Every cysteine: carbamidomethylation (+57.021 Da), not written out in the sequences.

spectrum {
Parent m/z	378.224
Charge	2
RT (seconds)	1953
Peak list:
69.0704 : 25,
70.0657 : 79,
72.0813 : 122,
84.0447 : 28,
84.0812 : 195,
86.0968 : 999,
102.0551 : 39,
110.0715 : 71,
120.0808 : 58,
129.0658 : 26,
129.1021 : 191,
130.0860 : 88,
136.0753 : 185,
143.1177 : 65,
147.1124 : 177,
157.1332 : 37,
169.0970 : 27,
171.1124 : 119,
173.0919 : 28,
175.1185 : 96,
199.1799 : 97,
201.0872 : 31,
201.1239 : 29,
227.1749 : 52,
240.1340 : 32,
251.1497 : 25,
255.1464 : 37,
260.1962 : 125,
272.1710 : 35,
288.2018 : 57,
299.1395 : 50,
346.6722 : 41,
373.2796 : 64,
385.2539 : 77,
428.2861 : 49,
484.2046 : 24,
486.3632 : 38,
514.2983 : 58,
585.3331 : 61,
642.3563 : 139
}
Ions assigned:
175.1185 y1
272.1710 y2
385.2539 y3
514.2983 y4
585.3331 y5
642.3563 y6
171.1124 b2
255.1464 y2-17
143.1177 a2
129.0658 internal GA
173.0919 internal AE-28
201.0872 internal AE
70.0657 P immonium
84.0447 E-18 immonium
86.0968 L/I immonium
102.0551 E immonium
Best hit: LGAELPR (0.99)
Mods: none; Theoretical neutral mass: 754.4337 Da; Matched intensity: 51%; Bonds covered: 6 of 6; Source protein: Contactin (A0A7M7Q6K3); Location: 438-444; Species: Nasonia vitripennis; Neutral mass: 754.433 Da; Residues the ladder does not order: none

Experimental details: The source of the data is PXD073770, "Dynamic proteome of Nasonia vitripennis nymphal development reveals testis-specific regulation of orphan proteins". Source organism: Nasonia vitripennis. The protease here was trypsin. MS instrument: Q Exactive HF.